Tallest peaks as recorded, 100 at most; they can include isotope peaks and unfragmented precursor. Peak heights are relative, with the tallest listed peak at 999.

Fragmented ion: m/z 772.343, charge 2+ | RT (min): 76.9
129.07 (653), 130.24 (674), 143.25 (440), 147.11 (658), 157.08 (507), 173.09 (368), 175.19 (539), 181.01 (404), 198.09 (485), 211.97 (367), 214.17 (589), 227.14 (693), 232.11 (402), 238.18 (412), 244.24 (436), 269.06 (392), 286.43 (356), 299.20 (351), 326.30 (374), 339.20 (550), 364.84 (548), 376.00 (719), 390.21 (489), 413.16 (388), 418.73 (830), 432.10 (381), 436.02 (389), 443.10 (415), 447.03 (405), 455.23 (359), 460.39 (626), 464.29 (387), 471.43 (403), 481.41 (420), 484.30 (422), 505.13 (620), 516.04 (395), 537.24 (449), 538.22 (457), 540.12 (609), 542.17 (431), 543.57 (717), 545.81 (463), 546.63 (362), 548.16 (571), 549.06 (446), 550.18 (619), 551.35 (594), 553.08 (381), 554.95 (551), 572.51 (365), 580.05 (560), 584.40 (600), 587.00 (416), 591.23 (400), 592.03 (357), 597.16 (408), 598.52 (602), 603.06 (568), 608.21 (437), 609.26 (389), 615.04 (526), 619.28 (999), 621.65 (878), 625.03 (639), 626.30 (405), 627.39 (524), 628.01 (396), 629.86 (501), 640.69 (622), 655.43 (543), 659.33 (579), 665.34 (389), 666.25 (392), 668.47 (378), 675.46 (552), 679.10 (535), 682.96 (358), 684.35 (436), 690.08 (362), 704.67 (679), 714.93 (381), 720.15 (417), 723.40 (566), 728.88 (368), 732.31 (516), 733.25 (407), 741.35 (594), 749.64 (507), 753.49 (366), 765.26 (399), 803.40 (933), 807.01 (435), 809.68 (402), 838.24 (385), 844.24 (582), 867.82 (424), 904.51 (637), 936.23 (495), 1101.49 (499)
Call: SSGLS[+79.9663]QTAINEDNK
Estimated confidence: probable
Formula: C58H99N18O29P | Bonds covered: 8 of 13 | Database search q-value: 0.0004 | Protein match: Vacuole transporter chaperone complex subunit 5 (VTC5, P38966) | Protein positions: 509-522 | Protein's organism: Saccharomyces cerevisiae | Order not shown by the fragments: L4-Q6, D12-K14
Peaks accounted for: 376.00 y3, 505.13 y4, 619.28 y5, 732.31 y6, 803.40 y7, 904.51 y8, 175.19 b2, 232.11 b3, 741.35 b7, 1101.49 y10-H3PO4, 542.17 b6-H3PO4, 147.11 y1 or a2, 723.40 precursor-H3PO4²⁺

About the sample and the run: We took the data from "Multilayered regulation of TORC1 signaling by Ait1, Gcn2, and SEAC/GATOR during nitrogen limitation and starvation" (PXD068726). Origin (species): Saccharomyces cerevisiae. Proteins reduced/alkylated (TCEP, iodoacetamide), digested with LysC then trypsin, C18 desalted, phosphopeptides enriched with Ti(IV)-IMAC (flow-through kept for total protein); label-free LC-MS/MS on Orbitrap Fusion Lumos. Cleaved with trypsin. Mass spectrometer: Orbitrap Fusion Lumos. Fragments were measured at unit resolution, so match them within 0.5 m/z.